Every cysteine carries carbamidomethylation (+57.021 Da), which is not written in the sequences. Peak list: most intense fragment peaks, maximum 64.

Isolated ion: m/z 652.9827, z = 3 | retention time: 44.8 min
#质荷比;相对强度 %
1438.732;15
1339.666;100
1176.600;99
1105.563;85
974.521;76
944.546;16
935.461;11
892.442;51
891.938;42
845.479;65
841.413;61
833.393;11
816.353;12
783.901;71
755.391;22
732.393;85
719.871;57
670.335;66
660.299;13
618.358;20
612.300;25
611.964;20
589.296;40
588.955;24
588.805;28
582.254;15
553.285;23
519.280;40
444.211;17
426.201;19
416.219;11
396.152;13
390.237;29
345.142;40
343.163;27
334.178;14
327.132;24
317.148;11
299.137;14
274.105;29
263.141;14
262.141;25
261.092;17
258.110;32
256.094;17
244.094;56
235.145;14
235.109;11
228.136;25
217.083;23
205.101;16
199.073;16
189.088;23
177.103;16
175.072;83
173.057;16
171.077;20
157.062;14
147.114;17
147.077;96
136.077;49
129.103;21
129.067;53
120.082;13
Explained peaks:
| m/z | ion |
|---|---|
| 129.067 | int(GA) |
| 129.103 | y1-H2O+ |
| 136.077 | immonium Y |
| 147.077 | a2+ |
| 147.114 | y1+ |
| 157.062 | b2-H2O+ |
| 171.077 | int(ST-H2O) |
| 173.057 | int(DG) |
| 175.072 | b2+ |
| 189.088 | int(ST) |
| 199.073 | int(TD-H2O) |
| 217.083 | int(TD) |
| 228.136 | int(IN) |
| 235.109 | int(YA) |
| 235.145 | int(VY-CO) |
| 244.094 | int(DGA) |
| 256.094 | int(TDG-H2O) |
| 258.110 | b3-H2O+ |
| 261.092 | int(ME) |
| 262.141 | y2+ |
| 263.141 | int(VY) |
| 274.105 | int(TDG) |
| 334.178 | int(AVY) |
| 343.163 | int(NVE) |
| 345.142 | int(TDGA) |
| 390.237 | y3+ |
| 519.280 | y4+ |
| 553.285 | y9++ |
| 588.805 | y10++ |
| 670.335 | y11++ |
| 719.871 | y12++ |
| 732.393 | y6+ |
| 755.391 | y13++ |
| 783.901 | y14++ |
| 841.413 | y15++ |
| 845.479 | y7+ |
| 891.938 | y16++ |
| 892.442 | y16++ M+1 |
| 935.461 | y17++ |
| 974.521 | y8+ |
| 1105.563 | y9+ |
| 1176.600 | y10+ |
| 1339.666 | y11+ |
| 1438.732 | y12+ |
Best match: SSTDGAVYAMEINVEKDK
Assignment confidence: 99%
Mods: none; Theoretical neutral mass: 1955.9146 Da; Precursor error: +5.9 ppm; Bonds covered: 16 of 17; Order not shown by the fragments: N13-V14

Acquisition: organism=Homo sapiens. The peptide ions were fragmented by HCD.